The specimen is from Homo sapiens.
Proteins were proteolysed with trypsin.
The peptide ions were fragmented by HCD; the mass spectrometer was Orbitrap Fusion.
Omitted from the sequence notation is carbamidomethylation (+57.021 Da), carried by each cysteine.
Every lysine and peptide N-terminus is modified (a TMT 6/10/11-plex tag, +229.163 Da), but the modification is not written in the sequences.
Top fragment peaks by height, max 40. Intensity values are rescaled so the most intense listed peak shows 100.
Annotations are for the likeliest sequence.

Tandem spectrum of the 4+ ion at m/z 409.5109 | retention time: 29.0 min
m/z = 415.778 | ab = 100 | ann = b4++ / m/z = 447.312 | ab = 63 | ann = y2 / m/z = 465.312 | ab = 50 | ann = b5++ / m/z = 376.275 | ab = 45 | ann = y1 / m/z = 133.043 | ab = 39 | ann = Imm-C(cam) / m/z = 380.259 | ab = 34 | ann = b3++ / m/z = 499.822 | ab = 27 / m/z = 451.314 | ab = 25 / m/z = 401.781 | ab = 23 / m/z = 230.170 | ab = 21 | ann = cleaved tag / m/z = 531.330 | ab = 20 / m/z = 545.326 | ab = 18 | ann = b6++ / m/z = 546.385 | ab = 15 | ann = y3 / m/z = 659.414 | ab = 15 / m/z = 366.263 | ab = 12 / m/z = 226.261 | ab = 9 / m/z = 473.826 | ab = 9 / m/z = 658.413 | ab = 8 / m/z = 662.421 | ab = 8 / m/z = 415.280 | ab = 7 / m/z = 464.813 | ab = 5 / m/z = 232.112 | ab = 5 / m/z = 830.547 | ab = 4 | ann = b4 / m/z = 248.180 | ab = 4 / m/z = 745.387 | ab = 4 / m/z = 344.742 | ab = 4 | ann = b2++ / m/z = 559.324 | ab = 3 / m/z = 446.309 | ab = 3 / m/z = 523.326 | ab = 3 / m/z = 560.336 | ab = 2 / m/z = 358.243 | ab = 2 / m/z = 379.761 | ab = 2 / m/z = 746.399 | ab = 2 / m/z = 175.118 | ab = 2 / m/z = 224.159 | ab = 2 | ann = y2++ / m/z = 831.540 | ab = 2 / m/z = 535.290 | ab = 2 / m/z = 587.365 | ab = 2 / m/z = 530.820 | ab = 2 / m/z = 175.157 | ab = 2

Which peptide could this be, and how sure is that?
1) KTAAVCVAK (99%)

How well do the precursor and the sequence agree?
The calculated m/z is 409.5112, so the error is -0.8 ppm.